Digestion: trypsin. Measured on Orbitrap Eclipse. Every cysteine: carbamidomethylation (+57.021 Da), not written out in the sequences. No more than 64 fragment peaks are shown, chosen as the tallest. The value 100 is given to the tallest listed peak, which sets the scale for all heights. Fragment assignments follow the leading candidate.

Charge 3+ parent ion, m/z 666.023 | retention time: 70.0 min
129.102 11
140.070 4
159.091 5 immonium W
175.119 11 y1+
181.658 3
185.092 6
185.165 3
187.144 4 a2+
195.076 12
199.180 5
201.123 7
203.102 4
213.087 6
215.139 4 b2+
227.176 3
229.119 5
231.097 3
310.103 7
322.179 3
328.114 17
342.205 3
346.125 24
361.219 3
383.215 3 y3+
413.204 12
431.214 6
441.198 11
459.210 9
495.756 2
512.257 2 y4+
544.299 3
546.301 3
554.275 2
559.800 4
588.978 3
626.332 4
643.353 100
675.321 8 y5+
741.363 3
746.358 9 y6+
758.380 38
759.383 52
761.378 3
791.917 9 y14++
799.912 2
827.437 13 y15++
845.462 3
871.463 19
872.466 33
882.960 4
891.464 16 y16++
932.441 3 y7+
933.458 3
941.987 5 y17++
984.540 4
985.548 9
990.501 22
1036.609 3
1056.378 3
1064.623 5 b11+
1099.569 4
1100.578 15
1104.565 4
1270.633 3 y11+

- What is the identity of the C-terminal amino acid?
  Arginine [R].

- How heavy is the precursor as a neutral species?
  1995.047 Da. Working: subtract the proton mass 1.00728 from the m/z, then multiply by 3.

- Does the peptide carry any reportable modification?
  No reportable modification.

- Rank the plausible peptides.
  LTQAGVRPAGIWAYEAHR (confidence 99%)
Probably co-isolated: ETDLLDPANSVR (2+), giving 231.097 b2+; 346.125 b3+; 361.219 y3+; 459.210 b4+; 546.301 y5+; 643.353 y6+; 758.380 y7+; 871.463 y8+; 1099.569 y10+